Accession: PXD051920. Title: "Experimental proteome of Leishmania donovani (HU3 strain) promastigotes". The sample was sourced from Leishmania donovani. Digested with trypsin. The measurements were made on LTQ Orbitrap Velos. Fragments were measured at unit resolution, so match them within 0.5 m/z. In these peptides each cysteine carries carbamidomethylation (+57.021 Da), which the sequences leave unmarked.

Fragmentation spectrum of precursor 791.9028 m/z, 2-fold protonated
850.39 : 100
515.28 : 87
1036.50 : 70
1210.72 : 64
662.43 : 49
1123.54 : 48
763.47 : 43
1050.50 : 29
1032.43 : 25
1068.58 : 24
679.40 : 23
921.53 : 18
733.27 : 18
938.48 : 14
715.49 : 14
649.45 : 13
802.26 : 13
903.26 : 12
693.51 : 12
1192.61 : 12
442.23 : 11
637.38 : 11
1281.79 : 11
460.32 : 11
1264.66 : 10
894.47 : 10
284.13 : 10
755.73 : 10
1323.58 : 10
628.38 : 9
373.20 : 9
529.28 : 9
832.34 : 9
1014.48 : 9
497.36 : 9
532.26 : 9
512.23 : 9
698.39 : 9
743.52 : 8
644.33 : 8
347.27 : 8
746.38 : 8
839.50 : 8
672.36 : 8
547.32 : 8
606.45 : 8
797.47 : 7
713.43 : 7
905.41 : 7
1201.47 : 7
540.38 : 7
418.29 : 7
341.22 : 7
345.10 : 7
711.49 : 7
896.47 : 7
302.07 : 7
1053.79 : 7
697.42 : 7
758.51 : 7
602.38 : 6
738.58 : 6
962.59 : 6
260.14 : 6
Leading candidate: GPFASSWSTFPASLK 99%
Chemical formula: C75H107N17O21
Calculated monoisotopic mass: 1581.7827 Da
Mass error: +5.2 ppm
Matched intensity: 69%
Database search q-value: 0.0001
Organism: Leishmania donovani
Precursor neutral mass: 1581.791 Da
Peak identities: 850.39 y(8), 515.28 y(5), 1036.50 y(9), 1210.72 y(11), 662.43 y(6), 1123.54 y(10), 763.47 y(7), 1050.50 b(10)-H2O, 1068.58 b(10), 921.53 b(9), 733.27 b(7), 802.26 b(8)-H2O, 1192.61 y(11)-H2O, 442.23 b(5)-H2O, 1281.79 y(12), 460.32 b(5), 1264.66 y(12)-NH3, 284.13 b(3)-H2O, 1323.58 b(13), 373.20 b(4), 529.28 b(6)-H2O, 497.36 y(5)-H2O, 644.33 y(6)-H2O, 347.27 y(3), 746.38 y(7)-NH3, 547.32 b(6), 418.29 y(4), 345.10 a(4), 302.07 b(3), 260.14 y(2)